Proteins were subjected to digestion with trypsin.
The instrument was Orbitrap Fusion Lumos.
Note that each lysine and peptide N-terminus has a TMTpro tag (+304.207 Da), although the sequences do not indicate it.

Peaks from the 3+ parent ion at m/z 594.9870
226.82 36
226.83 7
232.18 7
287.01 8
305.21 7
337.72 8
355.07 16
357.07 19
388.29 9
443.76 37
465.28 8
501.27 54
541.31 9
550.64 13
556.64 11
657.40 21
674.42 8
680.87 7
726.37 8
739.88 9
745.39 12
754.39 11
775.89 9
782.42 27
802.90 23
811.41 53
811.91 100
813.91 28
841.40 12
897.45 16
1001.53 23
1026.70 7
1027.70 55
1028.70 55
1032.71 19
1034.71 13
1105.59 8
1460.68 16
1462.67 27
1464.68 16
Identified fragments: 305.21 is intact tag, 337.72 is b3++, 443.76 is b5++, 501.27 is b6++, 657.40 is b3-NH3, 674.42 is b3, 782.42 is y4, 897.45 is y5, 1001.53 is b6
Leading candidate: RVNPDDSKED (prob. 90%)
Modified residues: only the fixed ones | Bond coverage: 3 of 9 | Measured neutral mass: 1781.939 Da | Order not fixed by the main ion series: R1-N3, P4-D5, S7-D10